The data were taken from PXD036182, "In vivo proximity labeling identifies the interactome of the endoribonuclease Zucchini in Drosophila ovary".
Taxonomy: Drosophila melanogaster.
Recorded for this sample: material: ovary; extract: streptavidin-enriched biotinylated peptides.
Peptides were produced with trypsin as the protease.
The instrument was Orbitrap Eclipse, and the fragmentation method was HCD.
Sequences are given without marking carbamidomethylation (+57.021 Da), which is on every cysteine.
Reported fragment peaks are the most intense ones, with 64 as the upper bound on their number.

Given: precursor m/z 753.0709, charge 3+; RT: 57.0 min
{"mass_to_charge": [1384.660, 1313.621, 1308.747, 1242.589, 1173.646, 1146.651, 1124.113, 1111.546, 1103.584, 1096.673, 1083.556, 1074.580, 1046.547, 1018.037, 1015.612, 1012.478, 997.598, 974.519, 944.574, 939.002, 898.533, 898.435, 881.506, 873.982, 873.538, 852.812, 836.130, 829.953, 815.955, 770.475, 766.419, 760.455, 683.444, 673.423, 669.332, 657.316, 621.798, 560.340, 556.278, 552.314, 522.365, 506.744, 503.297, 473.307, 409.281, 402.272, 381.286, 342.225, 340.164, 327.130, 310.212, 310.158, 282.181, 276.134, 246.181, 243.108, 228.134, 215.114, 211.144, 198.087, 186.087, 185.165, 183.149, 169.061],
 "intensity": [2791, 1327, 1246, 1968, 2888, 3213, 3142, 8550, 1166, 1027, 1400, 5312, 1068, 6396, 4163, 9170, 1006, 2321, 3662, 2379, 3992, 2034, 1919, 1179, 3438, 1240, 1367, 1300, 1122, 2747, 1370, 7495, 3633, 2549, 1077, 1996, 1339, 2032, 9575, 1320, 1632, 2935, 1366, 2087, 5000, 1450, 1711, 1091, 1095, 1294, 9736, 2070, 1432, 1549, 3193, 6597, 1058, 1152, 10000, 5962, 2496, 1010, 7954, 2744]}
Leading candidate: [Gln->pyro-Glu]-QSGASVRTQNVMAALSISNIVK - 0.99
Elemental formula: C95H165N29O32S; Intensity explained: 40%; Bond coverage: 13 of 21; Measured neutral mass: 2256.191 Da; Stretches of unproven order: Q1-A4, S5-R7, T8-Q9, N19-I20, V21-K22
Explained peaks: 246.181 is y2+, 327.130 is b4+, 473.307 is y4+, 506.744 is b10++, 556.278 is b11++, 560.340 is y5+, 621.798 is b12++, 657.316 is b13++, 669.332 is b7+, 673.423 is y6+, 760.455 is y7+, 873.538 is y8+, 898.435 is b9+, 944.574 is y9+, 997.598 is y10-H2O+, 1012.478 is b10+, 1015.612 is y10+, 1083.556 is a11+, 1111.546 is b11+, 1146.651 is y11+, 1242.589 is b12+, 1313.621 is b13+, 1384.660 is b14+